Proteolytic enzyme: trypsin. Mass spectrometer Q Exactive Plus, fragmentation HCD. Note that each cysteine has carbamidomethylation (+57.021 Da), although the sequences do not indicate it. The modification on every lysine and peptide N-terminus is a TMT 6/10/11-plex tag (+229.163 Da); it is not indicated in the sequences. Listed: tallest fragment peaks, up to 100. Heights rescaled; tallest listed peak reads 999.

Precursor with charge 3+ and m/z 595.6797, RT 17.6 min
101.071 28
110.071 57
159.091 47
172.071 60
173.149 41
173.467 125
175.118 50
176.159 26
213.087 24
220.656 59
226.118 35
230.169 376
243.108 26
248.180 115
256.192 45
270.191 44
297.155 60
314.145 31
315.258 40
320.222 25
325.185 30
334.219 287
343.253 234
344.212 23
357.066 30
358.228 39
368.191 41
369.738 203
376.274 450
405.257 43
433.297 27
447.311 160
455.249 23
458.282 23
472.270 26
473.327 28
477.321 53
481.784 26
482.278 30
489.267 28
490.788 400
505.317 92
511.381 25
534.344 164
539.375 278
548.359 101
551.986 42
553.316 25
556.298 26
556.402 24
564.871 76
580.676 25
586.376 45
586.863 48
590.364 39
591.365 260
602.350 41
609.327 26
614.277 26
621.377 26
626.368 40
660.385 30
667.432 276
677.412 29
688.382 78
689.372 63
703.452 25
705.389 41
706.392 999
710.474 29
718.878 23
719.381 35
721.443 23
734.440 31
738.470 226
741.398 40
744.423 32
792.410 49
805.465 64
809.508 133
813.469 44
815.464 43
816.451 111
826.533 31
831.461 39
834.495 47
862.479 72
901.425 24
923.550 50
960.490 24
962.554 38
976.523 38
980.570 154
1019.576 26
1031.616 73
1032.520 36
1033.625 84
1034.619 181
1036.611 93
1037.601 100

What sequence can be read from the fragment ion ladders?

The precursor has m/z 595.6797 and charge 3+, which gives a neutral mass of 1784.017 Da.

y series | from C-terminus | start H2O + H+ (19.018):
y1 376.274: +357.256 = K(+229.16)
y2 447.311: +71.037 = A
y3 534.344: +87.033 = S
y4 591.365: +57.021 = G
y5 706.392: +115.027 = a mass that would fit D
y6 805.465: +99.073 = V
y7 862.479: +57.014 = G
y8 976.523: +114.044 = N
From the end of the y ladder to the whole peptide (MH+): 808.50 = a stretch that the mass alone does not identify

b series from the N-terminal end, starting value H+ (1.007):
b1 343.253: +342.246 = L/I with the terminal +229.16
b3 539.375: +196.122 = a gap that could be P + V
b4 667.432: +128.057 = Q
b5 738.470: +71.038 = A
b6 809.508: +71.038 = A
b7 923.550: +114.042 = N
b8 980.570: +57.020 = G

The steps fix L{196.122}QAANGV{115.027}GSAK, where a mass stands for residues that they leave open. I and L are not distinguished.

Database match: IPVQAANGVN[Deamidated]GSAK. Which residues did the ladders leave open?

196.122 Da is PV, whose residues add up to 196.121.
115.027 Da is N[Deamidated], whose residues add up to 115.027.
Total: 1784.020 Da calculated, 1784.017 Da from the precursor.

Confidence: 0.99
Identified fragments:
101.071  imm(Q)
172.071  internal NG
230.169  intact tag
243.108  internal ANG
314.145  internal AANG
315.258  a1+
325.185  internal PVQ
343.253  b1+
376.274  y1+
447.311  y2+
511.381  a3+
534.344  y3+
539.375  b3+
591.365  y4+
667.432  b4+
688.382  y5-H2O+
706.392  y5+
710.474  a5+
721.443  b5-NH3+
738.470  b5+
805.465  y6+
809.508  b6+
862.479  y7+
923.550  b7+
962.554  b8-H2O+
976.523  y8+
980.570  b8+